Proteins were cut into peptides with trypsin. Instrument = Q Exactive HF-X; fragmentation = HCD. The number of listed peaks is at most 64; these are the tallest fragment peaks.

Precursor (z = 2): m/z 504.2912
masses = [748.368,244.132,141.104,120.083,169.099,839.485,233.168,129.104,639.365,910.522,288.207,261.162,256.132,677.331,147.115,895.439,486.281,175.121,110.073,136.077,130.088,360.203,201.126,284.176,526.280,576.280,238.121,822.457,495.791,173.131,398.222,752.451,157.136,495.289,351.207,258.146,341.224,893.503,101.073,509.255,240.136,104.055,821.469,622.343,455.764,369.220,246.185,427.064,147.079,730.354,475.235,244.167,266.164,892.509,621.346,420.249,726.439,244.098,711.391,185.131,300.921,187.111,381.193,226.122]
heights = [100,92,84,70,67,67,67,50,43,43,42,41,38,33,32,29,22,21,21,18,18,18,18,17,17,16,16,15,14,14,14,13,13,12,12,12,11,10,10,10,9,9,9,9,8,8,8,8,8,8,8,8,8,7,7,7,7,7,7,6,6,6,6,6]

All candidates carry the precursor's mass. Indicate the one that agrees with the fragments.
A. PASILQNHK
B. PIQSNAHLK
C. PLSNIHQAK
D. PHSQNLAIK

Candidate A. b and y ions that find a matching peak: 13 for A, 4 for B, 3 for C and 5 for D.

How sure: very strong
Ions assigned:
m/z 101.073: imm. Q
m/z 110.073: imm. H
m/z 129.104: y(1)-H2O+
m/z 130.088: y(1)-NH3+
m/z 141.104: a(2)+
m/z 147.115: y(1)+
m/z 169.099: b(2)+
m/z 173.131: int SI-CO
m/z 201.126: int SI
m/z 238.121: b(3)-H2O+
m/z 256.132: b(3)+
m/z 266.164: y(2)-H2O+
m/z 284.176: y(2)+
m/z 341.224: a(4)+
m/z 351.207: b(4)-H2O+
m/z 369.220: b(4)+
m/z 381.193: y(3)-NH3+
m/z 398.222: y(3)+
m/z 420.249: y(7)++
m/z 455.764: y(8)++
m/z 495.289: p-H2O++
m/z 495.791: p-H2O++ M+1
m/z 509.255: y(4)-NH3+
m/z 526.280: y(4)+
m/z 622.343: y(5)-NH3+
m/z 639.365: y(5)+
m/z 752.451: y(6)+
m/z 821.469: y(7)-H2O+
m/z 822.457: y(7)-NH3+
m/z 839.485: y(7)+
m/z 892.509: y(8)-H2O+
m/z 893.503: y(8)-NH3+
m/z 910.522: y(8)+